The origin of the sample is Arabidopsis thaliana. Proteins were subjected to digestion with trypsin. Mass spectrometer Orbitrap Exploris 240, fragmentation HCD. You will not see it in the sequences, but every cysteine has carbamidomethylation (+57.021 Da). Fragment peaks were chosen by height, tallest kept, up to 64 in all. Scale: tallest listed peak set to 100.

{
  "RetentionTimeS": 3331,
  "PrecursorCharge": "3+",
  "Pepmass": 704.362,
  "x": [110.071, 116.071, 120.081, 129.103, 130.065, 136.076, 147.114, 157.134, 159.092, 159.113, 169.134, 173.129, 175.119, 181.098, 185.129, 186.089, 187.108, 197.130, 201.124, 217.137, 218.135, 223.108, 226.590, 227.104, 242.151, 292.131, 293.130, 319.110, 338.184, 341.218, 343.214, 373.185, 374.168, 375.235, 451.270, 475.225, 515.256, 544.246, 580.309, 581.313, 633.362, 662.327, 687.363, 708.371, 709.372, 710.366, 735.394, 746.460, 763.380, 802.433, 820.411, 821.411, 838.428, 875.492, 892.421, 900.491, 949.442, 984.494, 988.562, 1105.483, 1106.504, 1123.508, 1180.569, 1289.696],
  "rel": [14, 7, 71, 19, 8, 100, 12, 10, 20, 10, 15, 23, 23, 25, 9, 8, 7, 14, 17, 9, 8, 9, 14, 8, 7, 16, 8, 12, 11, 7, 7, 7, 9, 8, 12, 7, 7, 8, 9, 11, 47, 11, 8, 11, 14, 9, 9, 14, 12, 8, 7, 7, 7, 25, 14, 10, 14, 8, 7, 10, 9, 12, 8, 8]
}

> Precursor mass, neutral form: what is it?
Result 2110.064 Da; calc: (m/z − 1.00728) × 3.

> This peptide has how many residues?
Number of residues: 19.

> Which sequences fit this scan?
- RPSSSFTEGSSIEIPEFLK, 0.99

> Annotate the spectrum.
147.114 -> y1, 633.362 -> y5, 875.492 -> y7, 515.256 -> b5, 662.327 -> b6, 763.380 -> b7, 892.421 -> b8, 949.442 -> b9, 475.225 -> b9++, 1123.508 -> b11, 129.103 -> y1-H2O, 373.185 -> b7-H2O++, 120.081 -> imm. F

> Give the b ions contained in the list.
b5, b6, b7, b8, b9 and b11.